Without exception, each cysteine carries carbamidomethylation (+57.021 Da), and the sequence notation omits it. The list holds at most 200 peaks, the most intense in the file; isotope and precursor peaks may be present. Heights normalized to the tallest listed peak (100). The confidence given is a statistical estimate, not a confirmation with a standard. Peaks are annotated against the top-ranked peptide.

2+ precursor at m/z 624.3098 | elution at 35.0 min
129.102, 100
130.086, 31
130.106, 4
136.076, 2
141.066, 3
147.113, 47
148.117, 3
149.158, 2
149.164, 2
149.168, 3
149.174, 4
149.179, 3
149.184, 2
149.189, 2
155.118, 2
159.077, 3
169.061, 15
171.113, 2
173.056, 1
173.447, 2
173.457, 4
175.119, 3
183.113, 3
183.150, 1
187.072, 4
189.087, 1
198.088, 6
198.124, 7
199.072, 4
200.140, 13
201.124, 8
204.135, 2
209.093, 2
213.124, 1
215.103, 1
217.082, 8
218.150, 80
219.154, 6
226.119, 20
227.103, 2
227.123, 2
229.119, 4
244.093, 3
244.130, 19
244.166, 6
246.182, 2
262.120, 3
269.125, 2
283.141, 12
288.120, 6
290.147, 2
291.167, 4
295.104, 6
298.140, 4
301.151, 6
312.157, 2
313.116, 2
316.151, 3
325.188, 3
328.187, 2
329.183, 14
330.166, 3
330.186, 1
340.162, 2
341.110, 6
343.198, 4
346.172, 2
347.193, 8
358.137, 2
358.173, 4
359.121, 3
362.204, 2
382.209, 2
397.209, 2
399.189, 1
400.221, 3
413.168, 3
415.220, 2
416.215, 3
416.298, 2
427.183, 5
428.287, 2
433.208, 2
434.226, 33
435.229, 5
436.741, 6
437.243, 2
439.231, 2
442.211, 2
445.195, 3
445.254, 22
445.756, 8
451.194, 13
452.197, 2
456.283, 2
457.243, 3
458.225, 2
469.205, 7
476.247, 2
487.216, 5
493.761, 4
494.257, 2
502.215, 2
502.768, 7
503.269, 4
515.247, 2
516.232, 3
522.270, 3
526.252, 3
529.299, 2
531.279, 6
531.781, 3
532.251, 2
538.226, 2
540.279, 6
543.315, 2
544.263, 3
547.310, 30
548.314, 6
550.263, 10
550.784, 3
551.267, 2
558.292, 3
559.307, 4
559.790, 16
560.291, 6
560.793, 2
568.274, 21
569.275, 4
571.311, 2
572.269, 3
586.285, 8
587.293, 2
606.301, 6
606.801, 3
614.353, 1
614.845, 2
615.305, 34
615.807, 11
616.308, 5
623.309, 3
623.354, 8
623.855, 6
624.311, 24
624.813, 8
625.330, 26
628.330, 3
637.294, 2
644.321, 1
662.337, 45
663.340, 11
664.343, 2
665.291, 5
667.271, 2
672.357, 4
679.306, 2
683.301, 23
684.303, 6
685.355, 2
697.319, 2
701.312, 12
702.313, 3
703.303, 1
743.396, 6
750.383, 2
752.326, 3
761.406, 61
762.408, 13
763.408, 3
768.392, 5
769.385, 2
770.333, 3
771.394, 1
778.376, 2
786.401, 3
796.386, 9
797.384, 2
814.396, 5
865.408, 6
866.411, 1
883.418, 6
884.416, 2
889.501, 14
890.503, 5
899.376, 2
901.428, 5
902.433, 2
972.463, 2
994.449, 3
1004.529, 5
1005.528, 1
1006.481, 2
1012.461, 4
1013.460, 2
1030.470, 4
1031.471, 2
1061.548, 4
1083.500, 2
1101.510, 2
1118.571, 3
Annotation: 147.113: y1 +K, 218.150: y2 +A, 347.193: y3 +E, 434.226: y4 +S, 547.310: y5 +I, 662.337: y6 +D, 761.406: y7 +V, 889.501: y8 +K, 445.254: y8^2, 1004.529: y9 +N(+0.98), 502.768: y9^2, 1061.548: y10 +G, 531.279: y10^2, 1118.571: y11 +G, 559.790: y11^2, 187.072: b2 +EG, 244.093: b3 +G, 359.121: b4 +N(+0.98), 487.216: b5 +K, 586.285: b6 +V, 701.312: b7 +D, 814.396: b8 +I, 901.428: b9 +S, 1030.470: b10 +E, 1101.510: b11 +A, 129.102: y1-H2O, 130.086: y1-NH3, 200.140: y2-H2O, 201.124: y2-NH3, 329.183: y3-H2O, 330.166: y3-NH3, 416.215: y4-H2O, 529.299: y5-H2O, 644.321: y6-H2O, 743.396: y7-H2O, 436.741: y8-NH3^2, 493.761: y9-H2O^2, 522.270: y10-H2O^2, 550.784: y11-H2O^2, 169.061: b2-H2O, 341.110: b4-H2O, 469.205: b5-H2O, 568.274: b6-H2O, 683.301: b7-H2O, 796.386: b8-H2O, 399.189: b8-NH3^2, 883.418: b9-H2O, 442.211: b9-H2O^2, 1012.461: b10-H2O, 1083.500: b11-H2O, 159.077: a2, 558.292: a6, 786.401: a8, 615.305: parent-H2O^2, 624.311: parent^2, 173.056: int. GN(+0.98), 189.087: int. SE-CO, 199.072: int. SE-H2O, 215.103: int. VD, 217.082: int. SE, 229.119: int. DI, 244.130: int. N(+0.98)K, 288.120: int. SEA, 298.140: int. DIS-H2O, 301.151: int. GN(+0.98)K, 316.151: int. DIS, 328.187: int. VDI, 343.198: int. N(+0.98)KV, 358.173: int. GGN(+0.98)K, 400.221: int. GN(+0.98)KV, 415.220: int. VDIS, 445.195: int. DISE, 456.283: int. KVDI, 458.225: int. N(+0.98)KVD, 130.106: y1-H2O iso1, 148.117: y1 iso1, 219.154: y2 iso1, 330.186: y3-H2O iso1, 435.229: y4 iso1, 437.243: y8-NH3^2 iso1, 445.756: y8^2 iso1, 503.269: y9^2 iso1, 531.781: y10^2 iso1, 548.314: y5 iso1, 560.291: y11^2 iso1, 560.793: y11^2 iso2, 569.275: b6-H2O iso1, 587.293: b6 iso1, 615.807: parent-H2O^2 iso1, 616.308: parent-H2O^2 iso2, 624.813: parent^2 iso1, 663.340: y6 iso1, 664.343: y6 iso2, 684.303: b7-H2O iso1, 702.313: b7 iso1, 762.408: y7 iso1, 763.408: y7 iso2, 797.384: b8-H2O iso1, 884.416: b9-H2O iso1, 890.503: y8 iso1, 902.433: b9 iso1, 1005.528: y9 iso1, 1013.460: b10-H2O iso1, 1031.471: b10 iso1
Rank 1: EGGN(+0.98)KVDISEAK [0.99]
Intensity explained: 75%
Bonds covered: 11 of 11
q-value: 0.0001
Stretches of unproven order: none

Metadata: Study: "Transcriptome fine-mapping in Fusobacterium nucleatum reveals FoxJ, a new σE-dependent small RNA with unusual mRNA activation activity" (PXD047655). Sample source (organism): Fusobacterium nucleatum subsp. nucleatum ATCC 23726. Sample details: strain: ATCC 23726; material: cells; genome: NZ_CP028109.1. Proteolysis was carried out with trypsin. Instrument = Orbitrap Fusion; fragmentation = HCD.